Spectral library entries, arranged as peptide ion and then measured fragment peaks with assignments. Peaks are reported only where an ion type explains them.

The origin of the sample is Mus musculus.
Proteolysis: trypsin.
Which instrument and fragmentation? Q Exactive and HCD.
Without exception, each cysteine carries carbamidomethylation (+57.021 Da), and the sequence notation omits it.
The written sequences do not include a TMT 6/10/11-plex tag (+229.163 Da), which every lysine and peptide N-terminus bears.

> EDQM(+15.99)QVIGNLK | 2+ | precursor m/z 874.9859
1. 230.170; 853 tag ion
2. 331.218; 180 a1
3. 359.213; 254 b1
4. 376.276; 503 y1
5. 474.240; 999 b2
6. 489.360; 196 y2
7. 574.303; 119 a3
8. 602.298; 286 b3
9. 603.404; 128 y3
10. 660.424; 498 y4
11. 685.335; 162 b4-CH4SO
12. 773.508; 299 y5
13. 813.395; 288 b5-CH4SO
14. 842.986; 867 parent-CH4SO(2+)
15. 872.577; 96 y6
16. 877.391; 58 b5
17. 912.464; 258 b6-CH4SO
18. 976.462; 49 b6
19. 983.607; 76 y7-NH3
20. 1000.636; 77 y7
21. 1025.548; 148 b7-CH4SO
22. 1083.672; 55 y8-CH4SO
23. 1196.611; 57 b9-CH4SO
24. 1211.731; 50 y9-CH4SO
25. 1212.732; 63 y9-CH4SO+i
26. 1309.704; 52 b10-CH4SO
Chance of being right: 99%